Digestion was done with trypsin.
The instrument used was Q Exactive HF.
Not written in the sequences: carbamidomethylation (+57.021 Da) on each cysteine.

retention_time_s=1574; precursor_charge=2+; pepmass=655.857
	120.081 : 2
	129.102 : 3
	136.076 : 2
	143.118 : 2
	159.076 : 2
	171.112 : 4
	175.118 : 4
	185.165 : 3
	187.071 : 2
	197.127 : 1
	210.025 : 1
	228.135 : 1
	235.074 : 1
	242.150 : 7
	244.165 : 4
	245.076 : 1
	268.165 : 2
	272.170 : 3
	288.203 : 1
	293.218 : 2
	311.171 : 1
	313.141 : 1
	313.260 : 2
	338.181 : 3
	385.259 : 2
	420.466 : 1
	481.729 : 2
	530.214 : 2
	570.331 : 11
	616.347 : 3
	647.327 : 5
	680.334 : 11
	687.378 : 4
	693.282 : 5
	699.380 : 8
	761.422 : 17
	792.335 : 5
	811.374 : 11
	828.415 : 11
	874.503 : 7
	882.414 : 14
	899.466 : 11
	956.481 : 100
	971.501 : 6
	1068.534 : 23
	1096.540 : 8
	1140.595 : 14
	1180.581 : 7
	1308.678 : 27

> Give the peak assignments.
y9 at 956.481 | y8-NH3 at 882.414 | y11 at 1140.595 | y8 at 899.466 | y7 at 828.415 | y5 at 570.331 | y6 at 699.380 | b3 at 242.150 | b2 at 171.112 | y1 at 175.118 | y2 at 272.170 | y3 at 385.259 | a2 at 143.118 | int(NL) at 228.135

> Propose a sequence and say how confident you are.
AVALGAEEANLPR 99%